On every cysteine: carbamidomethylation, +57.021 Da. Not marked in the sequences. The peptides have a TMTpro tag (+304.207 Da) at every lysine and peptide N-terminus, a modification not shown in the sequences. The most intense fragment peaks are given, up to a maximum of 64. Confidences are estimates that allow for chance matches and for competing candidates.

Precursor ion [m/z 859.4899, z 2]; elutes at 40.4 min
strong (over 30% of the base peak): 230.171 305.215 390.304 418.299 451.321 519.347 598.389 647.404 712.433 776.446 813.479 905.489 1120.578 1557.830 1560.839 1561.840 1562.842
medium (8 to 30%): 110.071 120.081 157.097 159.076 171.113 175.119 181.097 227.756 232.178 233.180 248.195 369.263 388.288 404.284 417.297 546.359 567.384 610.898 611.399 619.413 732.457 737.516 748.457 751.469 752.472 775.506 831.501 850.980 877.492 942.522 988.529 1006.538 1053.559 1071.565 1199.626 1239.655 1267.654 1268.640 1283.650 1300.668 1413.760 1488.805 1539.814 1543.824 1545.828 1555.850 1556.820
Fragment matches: 451.321 y1, 598.389 y2, 712.433 y3, 813.479 y4, 942.522 y5, 1071.565 y6, 1199.626 y7, 1300.668 y8, 418.299 b1, 519.347 b2, 647.404 b3, 776.446 b4, 905.489 b5, 1006.538 b6, 1120.578 b7, 1267.654 b8, 1053.559 y6-H2O, 1283.650 y8-NH3, 988.529 b6-H2O, 390.304 a1, 619.413 a3, 748.457 a4, 877.492 a5, 1239.655 a8, 850.980 prec-NH3++, 120.081 imm. F, 305.215 tag ion
Peptide call: LTQEETNFK
Confidence: confident
PTMs: only the fixed ones | Chemical formula: C64[13C]14H126N14[15N]4O24 | Theoretical neutral mass: 1716.9543 Da | Intensity explained: 54% | Source protein: Structural maintenance of chromosomes protein 4 (SMC4, Q9NTJ3)

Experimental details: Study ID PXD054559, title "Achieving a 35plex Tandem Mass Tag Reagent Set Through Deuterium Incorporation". Organism: Homo sapiens. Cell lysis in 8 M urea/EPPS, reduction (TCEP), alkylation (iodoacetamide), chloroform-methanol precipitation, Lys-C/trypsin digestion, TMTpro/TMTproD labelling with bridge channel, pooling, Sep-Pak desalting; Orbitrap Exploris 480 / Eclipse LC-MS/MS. Enzymatic digestion was performed using trypsin. Precursors were fragmented using HCD.